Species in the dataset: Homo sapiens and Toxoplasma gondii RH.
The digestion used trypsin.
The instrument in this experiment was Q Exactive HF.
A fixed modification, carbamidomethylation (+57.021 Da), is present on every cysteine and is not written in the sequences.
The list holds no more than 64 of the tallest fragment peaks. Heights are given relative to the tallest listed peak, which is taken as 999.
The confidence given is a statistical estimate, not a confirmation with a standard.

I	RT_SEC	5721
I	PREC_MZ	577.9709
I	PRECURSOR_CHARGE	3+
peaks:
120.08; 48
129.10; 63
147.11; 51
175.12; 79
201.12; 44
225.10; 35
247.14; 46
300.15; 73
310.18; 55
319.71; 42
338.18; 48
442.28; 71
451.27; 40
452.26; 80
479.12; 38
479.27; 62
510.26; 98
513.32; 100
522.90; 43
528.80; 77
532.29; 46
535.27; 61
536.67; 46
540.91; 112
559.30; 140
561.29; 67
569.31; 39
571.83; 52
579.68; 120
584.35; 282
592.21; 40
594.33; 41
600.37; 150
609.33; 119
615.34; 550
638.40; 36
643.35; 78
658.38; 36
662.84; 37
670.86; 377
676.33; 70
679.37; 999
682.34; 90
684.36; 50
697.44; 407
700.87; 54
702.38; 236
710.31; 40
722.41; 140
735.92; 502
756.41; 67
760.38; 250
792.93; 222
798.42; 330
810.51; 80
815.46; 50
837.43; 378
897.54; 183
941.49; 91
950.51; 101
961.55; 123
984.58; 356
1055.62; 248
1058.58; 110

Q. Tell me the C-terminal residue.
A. That is arginine (R).

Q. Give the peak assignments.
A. 175.12 is y1; 535.27 is y4; 760.38 is y6; 571.83 is y9++; 615.34 is y10++; 679.37 is y11++; 735.92 is y12++; 792.93 is y13++; 670.86 is y11-NH3++; 798.42 is b7-H2O

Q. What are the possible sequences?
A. M(ox)NIQSLLRPQVCTR (prob. 99%)
Apparently also in the isolation window: DSLDIVAEYK, charge 2, m/z 576.79; its peaks: 147.11 is y1; 310.18 is y2; 510.26 is y4; 609.33 is y5; 722.41 is y6; 837.43 is y7